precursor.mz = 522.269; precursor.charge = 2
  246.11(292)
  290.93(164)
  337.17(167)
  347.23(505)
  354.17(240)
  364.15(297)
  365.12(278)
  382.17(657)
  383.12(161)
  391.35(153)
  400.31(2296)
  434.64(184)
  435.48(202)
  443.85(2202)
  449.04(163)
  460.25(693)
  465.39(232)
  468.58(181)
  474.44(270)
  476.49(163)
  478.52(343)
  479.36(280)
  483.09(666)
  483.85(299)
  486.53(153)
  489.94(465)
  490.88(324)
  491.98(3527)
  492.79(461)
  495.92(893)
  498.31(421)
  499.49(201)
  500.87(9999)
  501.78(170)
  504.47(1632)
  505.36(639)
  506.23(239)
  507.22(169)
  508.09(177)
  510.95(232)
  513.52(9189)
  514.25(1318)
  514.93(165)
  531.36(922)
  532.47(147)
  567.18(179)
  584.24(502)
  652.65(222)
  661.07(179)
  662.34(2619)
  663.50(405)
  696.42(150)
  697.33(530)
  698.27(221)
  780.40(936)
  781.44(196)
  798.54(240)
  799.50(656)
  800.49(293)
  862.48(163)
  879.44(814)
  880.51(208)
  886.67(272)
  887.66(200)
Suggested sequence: [Carbamyl]-NSHMALTVK
Probability correct: 0.90
Modified residues: carbamylation on the N-terminus
Elemental formula: C43H74N14O14S
Calculated monoisotopic mass: 1042.5230 Da
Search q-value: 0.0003
From protein: Cell wall-associated protease (wprA, P54423)
Location: 72-80
Species: Bacillus subtilis
Annotated peaks: 246.11 y2; 347.23 y3; 460.25 y4; 531.36 y5; 662.34 y6; 799.50 y7; 400.31 y7^2; 443.85 y8^2; 382.17 b3; 584.24 b5; 697.33 b6; 364.15 b3-H2O; 780.40 b7-H2O; 879.44 b8-H2O; 354.17 a3; 513.52 precursor-H2O^2; 383.12 b3 13C; 532.47 y5 13C; 663.50 y6 13C; 698.27 b6 13C; 800.49 y7 13C

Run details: Organism: Bacillus subtilis subsp. subtilis str. 168. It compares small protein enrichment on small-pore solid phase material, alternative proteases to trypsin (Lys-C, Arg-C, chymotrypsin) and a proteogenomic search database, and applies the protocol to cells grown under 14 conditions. Conditions of this sample: strain: 168 trp+; material: cells; extract: Lys-C digest; method: LTQ Orbitrap Elite, CID. Proteins were proteolysed with trypsin. Peptide fragmentation: CID. Fragment m/z values are accurate only to about 0.5.